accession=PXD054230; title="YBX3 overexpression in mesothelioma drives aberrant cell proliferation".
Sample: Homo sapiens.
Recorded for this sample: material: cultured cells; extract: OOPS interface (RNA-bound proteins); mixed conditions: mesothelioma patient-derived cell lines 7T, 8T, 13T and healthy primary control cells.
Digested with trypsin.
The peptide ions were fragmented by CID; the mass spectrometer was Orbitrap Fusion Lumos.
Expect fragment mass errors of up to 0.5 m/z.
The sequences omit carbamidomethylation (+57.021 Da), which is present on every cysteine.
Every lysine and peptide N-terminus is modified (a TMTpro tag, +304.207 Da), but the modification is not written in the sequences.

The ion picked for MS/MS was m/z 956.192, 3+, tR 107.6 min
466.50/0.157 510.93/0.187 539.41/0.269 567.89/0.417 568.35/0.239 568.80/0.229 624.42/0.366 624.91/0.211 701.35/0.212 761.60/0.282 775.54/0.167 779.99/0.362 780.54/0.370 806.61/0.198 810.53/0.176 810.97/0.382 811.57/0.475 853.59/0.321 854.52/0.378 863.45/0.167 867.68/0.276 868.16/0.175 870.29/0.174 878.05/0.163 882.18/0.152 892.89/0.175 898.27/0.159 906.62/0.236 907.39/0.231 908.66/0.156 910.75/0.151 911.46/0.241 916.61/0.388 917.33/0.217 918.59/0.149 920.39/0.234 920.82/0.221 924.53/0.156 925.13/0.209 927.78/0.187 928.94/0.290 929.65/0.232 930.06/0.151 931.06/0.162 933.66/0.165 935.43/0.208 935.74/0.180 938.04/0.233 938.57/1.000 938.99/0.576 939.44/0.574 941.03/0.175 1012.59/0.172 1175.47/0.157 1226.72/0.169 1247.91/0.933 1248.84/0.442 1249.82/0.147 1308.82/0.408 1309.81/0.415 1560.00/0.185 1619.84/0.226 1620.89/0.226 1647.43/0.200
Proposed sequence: SPVLTFAGGLPDVPVTSAPVTAFYR, 0.90
Explained intensity: 28%; Cleavages seen: 7 of 24; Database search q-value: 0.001; Organism: Homo sapiens; Measured neutral mass: 2865.554 Da
Annotated peaks: y4-NH3 or b8 2+ (539.41) | b4 (701.35) | b13 2+ (779.99) | y15 2+ (810.53) | y7 (853.59) | b15 2+ (878.05) | y8-H2O (906.62) | y8 (924.53) | b16 2+ (928.94) | b10 (1247.91) | b10 iso1 (1248.84) | y12 (1308.82) | y12 iso1 (1309.81) | y15 (1619.84) | y15 iso1 (1620.89)